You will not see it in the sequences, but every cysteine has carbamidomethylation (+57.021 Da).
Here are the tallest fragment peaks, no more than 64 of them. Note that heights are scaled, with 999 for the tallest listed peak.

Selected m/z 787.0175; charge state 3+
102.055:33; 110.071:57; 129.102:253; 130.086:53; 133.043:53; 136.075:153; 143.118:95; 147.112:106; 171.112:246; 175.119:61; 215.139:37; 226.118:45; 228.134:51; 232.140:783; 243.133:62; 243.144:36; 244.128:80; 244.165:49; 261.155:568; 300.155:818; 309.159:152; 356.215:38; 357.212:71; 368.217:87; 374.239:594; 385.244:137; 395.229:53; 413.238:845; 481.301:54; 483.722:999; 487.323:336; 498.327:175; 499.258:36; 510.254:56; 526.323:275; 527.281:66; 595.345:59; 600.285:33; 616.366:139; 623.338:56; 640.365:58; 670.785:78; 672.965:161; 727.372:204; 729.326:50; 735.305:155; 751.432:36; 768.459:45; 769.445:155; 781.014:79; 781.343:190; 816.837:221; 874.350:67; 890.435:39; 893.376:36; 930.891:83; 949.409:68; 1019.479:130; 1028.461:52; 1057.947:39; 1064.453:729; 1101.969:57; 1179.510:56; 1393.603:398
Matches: {"LNDRLDYECVDGYENRDGR": "firm"}
Modifications: only the fixed ones
Molecular formula: C96H147N31O37S
Calculated monoisotopic mass: 2358.0295 Da
Precursor error: +0.5 ppm
Matched intensity: 54%
Bonds covered: 12 of 18
Precursor neutral mass: 2358.031 Da
Peak annotations:
102.055:33 [imm(E)]; 110.071:57 [n/a]; 129.102:253 [n/a]; 130.086:53 [n/a]; 133.043:53 [imm(C(cam))]; 136.075:153 [imm(Y)]; 143.118:95 [n/a]; 147.112:106 [n/a]; 171.112:246 [n/a]; 175.119:61 [y1]; 215.139:37 [n/a]; 226.118:45 [n/a]; 228.134:51 [b2]; 232.140:783 [y2]; 243.133:62 [y4-H2O^2]; 243.144:36 [n/a]; 244.128:80 [n/a]; 244.165:49 [n/a]; 261.155:568 [n/a]; 300.155:818 [y5-H2O^2]; 309.159:152 [y5^2]; 356.215:38 [n/a]; 357.212:71 [n/a]; 368.217:87 [n/a]; 374.239:594 [n/a]; 385.244:137 [n/a]; 395.229:53 [n/a]; 413.238:845 [n/a]; 481.301:54 [n/a]; 483.722:999 [y8^2]; 487.323:336 [n/a]; 498.327:175 [n/a]; 499.258:36 [b4]; 510.254:56 [n/a]; 526.323:275 [n/a]; 527.281:66 [n/a]; 595.345:59 [n/a]; 600.285:33 [y5-NH3]; 616.366:139 [n/a]; 623.338:56 [n/a]; 640.365:58 [n/a]; 670.785:78 [y11^2]; 672.965:161 [y16^3]; 727.372:204 [b6]; 729.326:50 [y6-NH3]; 735.305:155 [y12^2]; 751.432:36 [n/a]; 768.459:45 [n/a]; 769.445:155 [n/a]; 781.014:79 [p-H2O^3]; 781.343:190 [p-NH3^3]; 816.837:221 [y13^2]; 874.350:67 [y14^2]; 890.435:39 [b7]; 893.376:36 [n/a]; 930.891:83 [y15^2]; 949.409:68 [y8-NH3]; 1019.479:130 [b8]; 1028.461:52 [n/a]; 1057.947:39 [y17-NH3^2]; 1064.453:729 [b17^2]; 1101.969:57 [n/a]; 1179.510:56 [b9]; 1393.603:398 [b11]

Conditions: The digesting enzyme was trypsin. Source instrument: Q Exactive HF-X.